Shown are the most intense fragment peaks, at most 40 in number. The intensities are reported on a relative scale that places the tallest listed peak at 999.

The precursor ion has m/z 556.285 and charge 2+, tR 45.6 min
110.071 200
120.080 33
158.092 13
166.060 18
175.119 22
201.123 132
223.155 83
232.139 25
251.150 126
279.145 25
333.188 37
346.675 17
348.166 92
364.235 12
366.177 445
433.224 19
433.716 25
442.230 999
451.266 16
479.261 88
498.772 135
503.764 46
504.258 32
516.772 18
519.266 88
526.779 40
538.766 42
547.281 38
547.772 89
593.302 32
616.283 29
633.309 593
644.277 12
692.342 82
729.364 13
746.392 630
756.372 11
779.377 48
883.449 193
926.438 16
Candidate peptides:
1. DIHINWTGR: near certain, 99%
Modifications: none
Theoretical neutral mass: 1110.5570 Da
Intensity explained: 92%
Bonds covered: 8 of 8
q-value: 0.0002
Measured neutral mass: 1110.555 Da
Residues whose order the peaks leave open: none
Peak labels:
- 175.119: y1
- 232.139: y2
- 333.188: y3
- 519.266: y4
- 633.309: y5
- 746.392: y6
- 883.449: y7
- 442.230: y7²⁺
- 498.772: y8²⁺
- 366.177: b3
- 479.261: b4
- 593.302: b5
- 779.377: b6
- 158.092: y1-NH3
- 616.283: y5-NH3
- 729.364: y6-NH3
- 433.224: y7-H2O²⁺
- 433.716: y7-NH3²⁺
- 348.166: b3-H2O
- 201.123: a2
- 451.266: a4
- 547.281: prec-H2O²⁺
- 547.772: prec-NH3²⁺
- 223.155: internal IH-CO
- 251.150: internal IH
- 364.235: internal IHI
- 110.071: imm(H)

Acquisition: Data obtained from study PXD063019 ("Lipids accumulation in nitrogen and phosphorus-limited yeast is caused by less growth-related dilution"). Organisms in this study: Yarrowia lipolytica and Rhodotorula toruloides. Digested with trypsin. Fragmentation = HCD.